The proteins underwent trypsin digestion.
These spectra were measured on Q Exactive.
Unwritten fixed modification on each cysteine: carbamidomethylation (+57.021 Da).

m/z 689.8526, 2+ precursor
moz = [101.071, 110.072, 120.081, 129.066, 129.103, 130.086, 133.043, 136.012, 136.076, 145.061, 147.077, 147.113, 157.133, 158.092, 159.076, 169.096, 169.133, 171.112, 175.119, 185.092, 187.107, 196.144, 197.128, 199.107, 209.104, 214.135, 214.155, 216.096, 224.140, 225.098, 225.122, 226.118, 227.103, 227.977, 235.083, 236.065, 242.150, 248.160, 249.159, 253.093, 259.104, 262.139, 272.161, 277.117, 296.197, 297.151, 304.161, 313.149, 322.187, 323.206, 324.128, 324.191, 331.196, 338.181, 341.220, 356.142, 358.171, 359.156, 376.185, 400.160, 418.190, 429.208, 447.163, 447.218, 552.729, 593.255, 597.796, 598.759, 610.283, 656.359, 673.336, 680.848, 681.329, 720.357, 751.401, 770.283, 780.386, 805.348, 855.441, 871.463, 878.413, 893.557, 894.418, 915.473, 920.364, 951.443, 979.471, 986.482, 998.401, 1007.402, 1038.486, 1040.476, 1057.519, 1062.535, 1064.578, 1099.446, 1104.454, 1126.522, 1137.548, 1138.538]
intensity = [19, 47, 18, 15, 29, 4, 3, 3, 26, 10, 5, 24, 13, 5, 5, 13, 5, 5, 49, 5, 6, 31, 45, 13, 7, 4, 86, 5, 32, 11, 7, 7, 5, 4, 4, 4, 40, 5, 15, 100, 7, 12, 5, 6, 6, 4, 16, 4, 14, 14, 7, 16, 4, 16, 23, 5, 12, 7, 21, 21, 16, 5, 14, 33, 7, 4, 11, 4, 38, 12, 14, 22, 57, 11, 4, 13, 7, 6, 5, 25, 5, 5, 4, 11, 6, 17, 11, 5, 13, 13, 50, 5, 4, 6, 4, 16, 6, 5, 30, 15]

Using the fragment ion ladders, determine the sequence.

The precursor, m/z 689.8526 with charge state 2+, has neutral mass 1377.691 Da.

y ladder (C-terminus first), start = water + proton (19.018):
y1 147.113: +128.095 = K
y2 262.139: +115.026 = D
y3 376.185: +114.046 = N
y4 447.218: +71.033 = A
y5 610.283: +163.065 = Y
y6 681.329: +71.046 = A
y7 780.386: +99.057 = V
y8 894.418: +114.032 = N
y9 951.443: +57.025 = G
y10 1038.486: +87.043 = S
y11 1137.548: +99.062 = V
From the last y ion to the whole peptide (MH+): 241.15 = a gap (could be L/I + Q, in either order)

b series from the N-terminal end, starting value H+ (1.007):
b2 242.150: +241.143 = a gap (could be L/I + Q, in either order)
b3 341.220: +99.070 = V

From these steps alone: [gap 241.143]VSGNVAYANDK.

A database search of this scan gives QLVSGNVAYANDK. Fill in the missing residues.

241.143 Da is QL, whose residues add up to 241.143.
Whole peptide: calculated 1377.689 Da, measured 1377.691.

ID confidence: 0.99
Fragment ions:
147.11 → y1
262.14 → y2
376.19 → y3
447.22 → y4
610.28 → y5
681.33 → y6
780.39 → y7
894.42 → y8
951.44 → y9
1038.49 → y10
1137.55 → y11
242.15 → b2
341.22 → b3
129.10 → y1-H2O
130.09 → y1-NH3
358.17 → y3-H2O
359.16 → y3-NH3
429.21 → y4-H2O
593.26 → y5-NH3
224.14 → b2-H2O
225.12 → b2-NH3
323.21 → b3-H2O
324.19 → b3-NH3
751.40 → b8-H2O
986.48 → b10-NH3
101.07 → a1
214.16 → a2
680.85 → parent-H2O(2+)
145.06 → SG internal
169.10 → VS-H2O internal
171.11 → VA internal
187.11 → VS internal
259.10 → SGN internal
136.08 → imm(Y)